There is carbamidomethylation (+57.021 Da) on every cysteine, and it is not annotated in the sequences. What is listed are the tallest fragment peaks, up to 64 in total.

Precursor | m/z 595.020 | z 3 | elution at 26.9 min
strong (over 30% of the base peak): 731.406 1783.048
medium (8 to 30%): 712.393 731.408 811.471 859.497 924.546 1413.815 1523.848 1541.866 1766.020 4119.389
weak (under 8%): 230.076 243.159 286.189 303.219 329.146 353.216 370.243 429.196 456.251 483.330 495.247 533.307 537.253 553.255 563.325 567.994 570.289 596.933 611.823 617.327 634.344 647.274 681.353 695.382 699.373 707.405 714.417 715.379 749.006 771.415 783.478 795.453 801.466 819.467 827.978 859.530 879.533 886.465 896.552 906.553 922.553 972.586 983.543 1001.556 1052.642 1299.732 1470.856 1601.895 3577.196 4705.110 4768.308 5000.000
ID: KLQLNDVIKPTTEKR
Estimated probability: 99%
PTMs: none
Chemical formula: C78H139N23O24
Intensity explained: 76%
Backbone bonds with an ion: 11 of 14
Residues whose order the peaks leave open: N5-D6, T12-E13, K14-R15
Assigned peaks: 303.219 y2, 533.307 y4, 634.344 y5, 731.406 y6, 859.497 y7, 972.586 y8, 1413.815 y12, 707.405 y12++, 1541.866 y13, 827.978 y14++, 370.243 b3, 483.330 b4, 712.393 b6, 811.471 b7, 924.546 b8, 1052.642 b9, 286.189 y2-NH3, 617.327 y5-NH3, 1523.848 y13-H2O, 819.467 y14-NH3++, 353.216 b3-NH3, 695.382 b6-NH3, 906.553 b8-H2O, 783.478 a7, 896.552 a8, 1783.048 precursor, 230.076 internal-ND, 329.146 internal-NDV, 429.196 internal-PTTE

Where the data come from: Derived from Adineta vaga. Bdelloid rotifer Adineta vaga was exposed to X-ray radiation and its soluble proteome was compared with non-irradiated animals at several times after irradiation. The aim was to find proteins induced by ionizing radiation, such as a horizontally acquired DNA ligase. Experimental condition: material: whole animal soluble protein extract. Proteins were subjected to digestion with trypsin. For these measurements the instrument was timsTOF Pro.